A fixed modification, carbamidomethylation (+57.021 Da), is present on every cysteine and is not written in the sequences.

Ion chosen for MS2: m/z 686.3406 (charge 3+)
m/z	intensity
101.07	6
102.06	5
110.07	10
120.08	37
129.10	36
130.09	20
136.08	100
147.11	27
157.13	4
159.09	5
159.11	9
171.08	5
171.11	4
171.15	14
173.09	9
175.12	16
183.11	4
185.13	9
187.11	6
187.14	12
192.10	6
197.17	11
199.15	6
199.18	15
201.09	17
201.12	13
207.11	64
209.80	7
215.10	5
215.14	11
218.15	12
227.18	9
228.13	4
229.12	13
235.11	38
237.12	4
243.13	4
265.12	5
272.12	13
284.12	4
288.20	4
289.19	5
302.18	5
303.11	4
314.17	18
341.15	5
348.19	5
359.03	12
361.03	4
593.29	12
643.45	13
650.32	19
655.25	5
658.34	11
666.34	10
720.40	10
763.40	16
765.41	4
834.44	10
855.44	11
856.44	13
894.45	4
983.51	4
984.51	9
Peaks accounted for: 147.11 is y1 +K; 218.15 is y2 +A; 289.19 is y3 +A; 666.34 is y6 +FET; 765.41 is y7 +V; 894.45 is y8 +E; 235.11 is b2 +AY; 348.19 is b3 +L; 129.10 is y1-H2O; 130.09 is y1-NH3; 201.12 is y2-NH3; 187.11 is y4-NH3++; 207.11 is a2; 173.09 is internal-TA; 199.18 is internal-LL-CO; 227.18 is internal-LL; 229.12 is internal-EV; 101.07 is immonium Q; 102.06 is immonium E; 120.08 is immonium F; 136.08 is immonium Y
Candidate sequences:
1. AYLLSDQDEKEVFETAAK (90%)
Molecular formula: C91H141N21O33 | Error: -0.0 ppm | Share of listed intensity explained: 54% | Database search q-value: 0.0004 | Taxon: Phaeodactylum tricornutum | Residues whose order the peaks leave open: A1-Y2, L4-K10, F13-T15

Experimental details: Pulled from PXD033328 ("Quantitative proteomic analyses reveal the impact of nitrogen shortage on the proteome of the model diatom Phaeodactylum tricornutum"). Derived from Phaeodactylum tricornutum. Protease for the digest: trypsin. Precursors were fragmented using HCD; instrument: Q Exactive HF.